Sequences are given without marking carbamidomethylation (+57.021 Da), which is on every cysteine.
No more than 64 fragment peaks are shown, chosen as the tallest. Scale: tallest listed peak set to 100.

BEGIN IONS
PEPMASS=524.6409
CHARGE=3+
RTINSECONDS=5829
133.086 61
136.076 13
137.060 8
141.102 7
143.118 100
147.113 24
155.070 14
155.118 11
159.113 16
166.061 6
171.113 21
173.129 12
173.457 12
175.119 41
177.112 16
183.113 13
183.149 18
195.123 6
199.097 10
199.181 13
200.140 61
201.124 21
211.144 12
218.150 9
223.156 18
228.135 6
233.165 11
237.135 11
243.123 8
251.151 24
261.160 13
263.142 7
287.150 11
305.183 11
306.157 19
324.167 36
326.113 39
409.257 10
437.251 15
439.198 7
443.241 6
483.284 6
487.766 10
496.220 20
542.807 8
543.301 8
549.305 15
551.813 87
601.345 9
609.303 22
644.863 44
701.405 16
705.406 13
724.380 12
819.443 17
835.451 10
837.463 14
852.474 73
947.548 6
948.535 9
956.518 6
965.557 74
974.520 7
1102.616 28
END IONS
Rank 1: GLISVHLFRPFSAK
Match confidence: firm
Mods: none; Intensity explained: 62%; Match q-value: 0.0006; Observed mass: 1570.901 Da; Residues whose order the peaks leave open: G1-L2, P10-F11
Labelled peaks:
143.118 → a2+
147.113 → y1+
171.113 → b2+
200.140 → y2-H2O+
201.124 → y2-NH3+
218.150 → y2+
223.156 → internal HL-CO
233.165 → internal LF-CO
237.135 → internal VH
251.151 → internal HL
261.160 → internal LF
305.183 → y3+
306.157 → internal SVH-H2O
324.167 → internal SVH
437.251 → internal ISVH
483.284 → y8++
542.807 → y9-H2O++
543.301 → y9-NH3++
549.305 → y5+
551.813 → y9++
601.345 → y10++
644.863 → y11++
701.405 → y12++
705.406 → y6+
835.451 → y7-NH3+
852.474 → y7+
947.548 → y8-H2O+
948.535 → y8-NH3+
965.557 → y8+
1102.616 → y9+

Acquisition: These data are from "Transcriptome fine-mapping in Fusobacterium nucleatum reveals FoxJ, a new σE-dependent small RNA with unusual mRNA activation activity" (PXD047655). Organism(s): Fusobacterium nucleatum subsp. nucleatum ATCC 23726. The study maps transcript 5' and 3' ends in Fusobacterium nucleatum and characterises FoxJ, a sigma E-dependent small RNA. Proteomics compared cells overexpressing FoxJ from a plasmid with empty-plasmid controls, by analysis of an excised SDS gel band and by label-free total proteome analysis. Conditions of this sample: strain: ATCC 23726; material: cells; genome: NZ_CP028109.1. Protein cleavage by trypsin. For these measurements the instrument was Orbitrap Fusion and fragmentation was done by HCD.